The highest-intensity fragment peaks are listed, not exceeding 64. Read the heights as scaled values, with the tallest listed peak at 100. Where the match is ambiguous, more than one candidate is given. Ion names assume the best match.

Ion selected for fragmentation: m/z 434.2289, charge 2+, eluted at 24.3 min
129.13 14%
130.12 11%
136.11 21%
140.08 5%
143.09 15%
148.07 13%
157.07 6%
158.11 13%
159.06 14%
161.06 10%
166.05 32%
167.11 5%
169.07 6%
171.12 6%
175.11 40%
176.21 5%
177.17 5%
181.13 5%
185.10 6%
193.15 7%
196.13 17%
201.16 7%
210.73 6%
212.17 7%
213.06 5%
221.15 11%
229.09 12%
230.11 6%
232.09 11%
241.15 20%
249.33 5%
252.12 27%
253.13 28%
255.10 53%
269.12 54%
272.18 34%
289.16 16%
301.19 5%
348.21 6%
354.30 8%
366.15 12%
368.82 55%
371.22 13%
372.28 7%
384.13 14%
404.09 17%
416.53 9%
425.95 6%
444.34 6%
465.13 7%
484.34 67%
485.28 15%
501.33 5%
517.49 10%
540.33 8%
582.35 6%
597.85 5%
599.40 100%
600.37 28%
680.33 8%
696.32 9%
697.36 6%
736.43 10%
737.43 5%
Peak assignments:
  599.40 y5
  484.34 y4
  368.82 y6^2
  269.12 b2
  175.11 y1
  272.18 y2
  600.37 y5 isotope
  241.15 a2
  485.28 y4 isotope
  384.13 b3
  371.22 y3
  158.11 y1-17
  366.15 b3-18
  736.43 y6
  582.35 y5-17
  157.07 y1-18
  737.43 y6 isotope
Peptide: MHDIVPR
Conf.: 99%
Formula: C37H62N12O10S | Monoisotopic mass: 866.4433 Da | Mass error: -0.0 ppm | Matched intensity: 49% | Bond coverage: 6 of 6 | Protein: Fatty acid synthase (MSMEI_4637, I7GCU8) | Organism: Mycolicibacterium smegmatis | Precursor neutral mass: 866.443 Da

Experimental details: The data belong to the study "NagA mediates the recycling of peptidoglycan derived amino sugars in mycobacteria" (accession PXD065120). Source species: Mycolicibacterium smegmatis. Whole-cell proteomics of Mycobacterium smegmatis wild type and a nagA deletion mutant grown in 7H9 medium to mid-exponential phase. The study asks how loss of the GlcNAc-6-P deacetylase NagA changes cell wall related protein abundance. The sample: material: whole cells; medium: Middlebrook 7H9; time: mid-exponential phase (OD600 0.8); genotype: nagA deletion mutant. Protein cleavage by trypsin. MS instrument: Orbitrap Fusion. Fragment tolerance: 0.5 m/z.